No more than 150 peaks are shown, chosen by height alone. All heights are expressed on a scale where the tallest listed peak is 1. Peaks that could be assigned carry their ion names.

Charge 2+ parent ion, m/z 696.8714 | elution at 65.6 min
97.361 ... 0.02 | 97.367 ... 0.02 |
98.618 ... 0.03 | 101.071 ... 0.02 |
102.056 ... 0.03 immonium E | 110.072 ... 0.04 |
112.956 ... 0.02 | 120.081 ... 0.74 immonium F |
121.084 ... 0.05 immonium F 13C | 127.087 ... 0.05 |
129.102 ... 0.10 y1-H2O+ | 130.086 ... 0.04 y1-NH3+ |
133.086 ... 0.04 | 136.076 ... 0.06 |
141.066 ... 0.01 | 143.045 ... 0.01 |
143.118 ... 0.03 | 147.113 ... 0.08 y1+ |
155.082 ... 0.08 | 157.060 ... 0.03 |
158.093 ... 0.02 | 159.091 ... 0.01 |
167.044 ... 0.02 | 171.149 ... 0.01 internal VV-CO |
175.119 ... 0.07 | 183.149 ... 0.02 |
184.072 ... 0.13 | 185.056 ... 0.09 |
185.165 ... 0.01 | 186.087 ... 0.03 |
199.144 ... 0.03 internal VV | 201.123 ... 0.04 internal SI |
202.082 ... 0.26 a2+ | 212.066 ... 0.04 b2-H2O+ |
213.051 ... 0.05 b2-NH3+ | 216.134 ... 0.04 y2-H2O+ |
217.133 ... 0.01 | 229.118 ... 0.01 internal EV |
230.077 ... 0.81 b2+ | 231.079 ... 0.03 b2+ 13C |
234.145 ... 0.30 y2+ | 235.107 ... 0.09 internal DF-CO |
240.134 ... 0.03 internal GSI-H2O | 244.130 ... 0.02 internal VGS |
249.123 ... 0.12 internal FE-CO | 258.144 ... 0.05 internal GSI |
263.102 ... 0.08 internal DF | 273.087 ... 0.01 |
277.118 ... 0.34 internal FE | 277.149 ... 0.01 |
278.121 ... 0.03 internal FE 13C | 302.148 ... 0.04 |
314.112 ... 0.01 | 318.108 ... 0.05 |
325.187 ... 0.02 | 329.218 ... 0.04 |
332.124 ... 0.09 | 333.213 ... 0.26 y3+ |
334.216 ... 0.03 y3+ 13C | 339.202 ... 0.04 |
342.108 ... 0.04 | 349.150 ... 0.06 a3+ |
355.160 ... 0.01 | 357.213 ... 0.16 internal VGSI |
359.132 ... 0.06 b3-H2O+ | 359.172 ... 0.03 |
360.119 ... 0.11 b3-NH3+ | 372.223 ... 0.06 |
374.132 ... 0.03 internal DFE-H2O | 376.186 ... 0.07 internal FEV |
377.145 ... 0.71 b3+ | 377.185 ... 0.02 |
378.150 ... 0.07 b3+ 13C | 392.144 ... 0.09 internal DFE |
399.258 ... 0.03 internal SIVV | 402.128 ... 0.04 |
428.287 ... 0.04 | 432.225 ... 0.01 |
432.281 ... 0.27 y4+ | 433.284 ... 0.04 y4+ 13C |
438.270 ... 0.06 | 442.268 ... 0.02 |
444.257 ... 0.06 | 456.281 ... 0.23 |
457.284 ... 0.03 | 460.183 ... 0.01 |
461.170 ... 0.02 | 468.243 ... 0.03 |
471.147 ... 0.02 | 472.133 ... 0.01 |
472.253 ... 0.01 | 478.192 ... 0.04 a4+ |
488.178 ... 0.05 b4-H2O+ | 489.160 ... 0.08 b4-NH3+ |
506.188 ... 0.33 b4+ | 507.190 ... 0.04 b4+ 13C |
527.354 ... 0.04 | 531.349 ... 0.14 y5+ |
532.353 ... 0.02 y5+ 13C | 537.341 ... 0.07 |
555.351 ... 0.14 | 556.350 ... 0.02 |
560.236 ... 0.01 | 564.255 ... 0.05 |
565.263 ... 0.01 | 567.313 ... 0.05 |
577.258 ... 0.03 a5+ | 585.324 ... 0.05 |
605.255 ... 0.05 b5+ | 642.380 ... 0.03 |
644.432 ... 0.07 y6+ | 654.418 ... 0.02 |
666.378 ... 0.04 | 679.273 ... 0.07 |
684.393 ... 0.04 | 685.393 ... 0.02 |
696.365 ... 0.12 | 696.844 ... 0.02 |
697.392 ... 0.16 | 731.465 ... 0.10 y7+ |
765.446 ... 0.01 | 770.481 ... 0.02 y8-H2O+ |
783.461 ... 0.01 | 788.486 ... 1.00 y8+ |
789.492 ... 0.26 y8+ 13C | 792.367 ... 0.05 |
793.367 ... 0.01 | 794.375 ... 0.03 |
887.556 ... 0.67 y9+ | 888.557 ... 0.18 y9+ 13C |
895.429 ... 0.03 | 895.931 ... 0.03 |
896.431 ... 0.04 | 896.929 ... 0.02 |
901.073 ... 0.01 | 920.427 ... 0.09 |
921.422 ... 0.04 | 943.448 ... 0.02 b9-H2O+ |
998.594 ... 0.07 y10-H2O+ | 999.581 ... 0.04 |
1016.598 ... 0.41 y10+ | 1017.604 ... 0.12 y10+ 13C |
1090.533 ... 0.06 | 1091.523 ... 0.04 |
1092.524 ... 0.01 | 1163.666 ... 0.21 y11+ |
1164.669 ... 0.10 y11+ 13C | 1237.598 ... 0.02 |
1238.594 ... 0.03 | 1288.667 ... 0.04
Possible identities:
1. NDFEVGSIVVVSK [almost certain]
Mods: none; Formula: C62H101N15O21; Monoisotopic mass: 1391.7296 Da; Explained intensity: 73%; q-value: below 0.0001; Source protein: ErfK/YbiS/YcfS/YnhG family protein (Pden_0522, A1AZE0); Organism: Paracoccus denitrificans; Observed mass: 1391.728 Da; Order not shown by the fragments: N1-D2

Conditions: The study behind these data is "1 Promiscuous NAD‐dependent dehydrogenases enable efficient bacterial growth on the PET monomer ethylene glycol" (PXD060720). Sample species: Paracoccus denitrificans SD1. Conditions of this sample: material: cells. Cleavage enzyme: trypsin. Which instrument and fragmentation? Orbitrap Exploris 480 and HCD.